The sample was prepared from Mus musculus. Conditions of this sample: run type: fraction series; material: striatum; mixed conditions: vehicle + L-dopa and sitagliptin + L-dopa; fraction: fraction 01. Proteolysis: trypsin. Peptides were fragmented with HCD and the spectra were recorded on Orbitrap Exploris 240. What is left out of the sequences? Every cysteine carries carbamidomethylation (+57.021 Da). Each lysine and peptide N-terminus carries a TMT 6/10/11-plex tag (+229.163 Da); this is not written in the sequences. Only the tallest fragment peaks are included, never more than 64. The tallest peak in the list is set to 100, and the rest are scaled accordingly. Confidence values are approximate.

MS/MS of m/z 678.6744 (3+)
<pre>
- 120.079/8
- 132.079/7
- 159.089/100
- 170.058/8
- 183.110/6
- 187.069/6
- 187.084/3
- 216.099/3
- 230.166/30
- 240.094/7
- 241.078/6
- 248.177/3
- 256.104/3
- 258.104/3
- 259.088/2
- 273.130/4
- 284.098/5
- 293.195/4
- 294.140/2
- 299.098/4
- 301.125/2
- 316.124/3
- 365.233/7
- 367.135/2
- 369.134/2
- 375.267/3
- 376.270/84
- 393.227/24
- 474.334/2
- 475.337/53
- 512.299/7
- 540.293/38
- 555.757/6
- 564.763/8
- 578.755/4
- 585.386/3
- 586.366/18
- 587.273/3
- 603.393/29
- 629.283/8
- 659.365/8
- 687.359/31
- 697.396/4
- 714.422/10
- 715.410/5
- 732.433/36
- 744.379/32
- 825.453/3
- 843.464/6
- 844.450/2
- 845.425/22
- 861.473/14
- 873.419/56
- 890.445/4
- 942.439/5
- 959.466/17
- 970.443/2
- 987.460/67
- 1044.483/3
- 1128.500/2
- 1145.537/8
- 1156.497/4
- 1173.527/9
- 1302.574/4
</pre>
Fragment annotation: y1 +K = 376.270 | y2 +V = 475.337 | y3 +Q = 603.393 | y4 +E = 732.433 | y5 +E = 861.473 | b1 +Y = 393.227 | b2 +F = 540.293 | b3 +F = 687.359 | b4 +G = 744.379 | b5 +E = 873.419 | b6 +N = 987.460 | b7 +W = 1173.527 | b8 +E = 1302.574 | y3-H2O = 585.386 | y3-NH3 = 586.366 | y4-H2O = 714.422 | y4-NH3 = 715.410 | y5-H2O = 843.464 | y5-NH3 = 844.450 | b6-NH3 = 970.443 | a1 = 365.233 | a2 = 512.299 | a3 = 659.365 | a5 = 845.425 | a6 = 959.466 | a7 = 1145.537 | GE internal = 187.069 | EQ-H2O internal = 240.094 | EE-H2O internal = 241.078 | EQ internal = 258.104 | EE internal = 259.088 | NW-CO internal = 273.130 | NW internal = 301.125 | WE internal = 316.124 | imm(F) = 120.079 | imm(W) = 159.089 | tag ion = 230.166
Rank 1: YFFGENWEEQVK (0.99)
Mods: only the fixed ones
Monoisotopic mass: 2033.0300 Da
Precursor mass error: -14.1 ppm
Share of listed intensity explained: 87%
Bond coverage: 11 of 11
Protein: Heme oxygenase 2 (Hmox2, O70252)
Position in protein: 114-125
Protein's organism: Mus musculus
Observed mass: 2033.001 Da